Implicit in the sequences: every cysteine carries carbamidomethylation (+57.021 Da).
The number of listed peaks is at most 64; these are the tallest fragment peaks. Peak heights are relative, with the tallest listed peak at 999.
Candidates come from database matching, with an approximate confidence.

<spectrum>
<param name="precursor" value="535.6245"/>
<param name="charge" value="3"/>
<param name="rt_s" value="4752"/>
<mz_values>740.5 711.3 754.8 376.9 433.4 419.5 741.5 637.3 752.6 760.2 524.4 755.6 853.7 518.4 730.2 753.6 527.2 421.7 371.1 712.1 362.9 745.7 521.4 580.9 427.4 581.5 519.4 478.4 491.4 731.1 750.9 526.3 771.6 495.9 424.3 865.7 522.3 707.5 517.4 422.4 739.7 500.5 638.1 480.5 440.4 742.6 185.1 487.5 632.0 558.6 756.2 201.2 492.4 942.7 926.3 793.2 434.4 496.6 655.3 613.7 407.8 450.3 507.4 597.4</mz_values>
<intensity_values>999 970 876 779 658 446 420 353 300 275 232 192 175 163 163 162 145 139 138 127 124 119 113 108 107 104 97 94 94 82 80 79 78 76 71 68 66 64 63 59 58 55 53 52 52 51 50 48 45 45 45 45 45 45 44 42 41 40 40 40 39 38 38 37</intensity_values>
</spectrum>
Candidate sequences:
  PSFLLGHLPYFWK (99%)
Mods: none
Explained intensity: 65%
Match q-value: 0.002
Residues whose order the peaks leave open: F3-L4, P9-Y10, F11-W12
Ion assignments: y3 +FWK 480.5 | y5 +PY 740.5 | y5^2 371.1 | y6 +L 853.7 | y7^2 +H 495.9 | y8^2 +G 524.4 | y9^2 +L 580.9 | y11^2 +FL 711.3 | y12^2 +S 754.8 | b2 +PS 185.1 | b5 +FLL 558.6 | b7 +GH 752.6 | b7^2 376.9 | b8 +L 865.7 | b8^2 433.4 | b12^2 730.2 | y12-18^2 745.7 | y6^2 or b4-18 427.4 | b11^2 or y10^2 637.3 | y5 13C 741.5 | b7 13C 753.6

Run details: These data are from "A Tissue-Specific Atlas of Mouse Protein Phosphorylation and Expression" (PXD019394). The analysed material came from Mus musculus. Recorded for this sample: run type: fraction series; material: brain; extract: whole proteome, in-gel tryptic digest; fraction: 7. The proteins underwent trypsin digestion. Note that the data were acquired on LTQ Orbitrap with CID fragmentation. Fragments were measured at unit resolution, so match them within 0.5 m/z.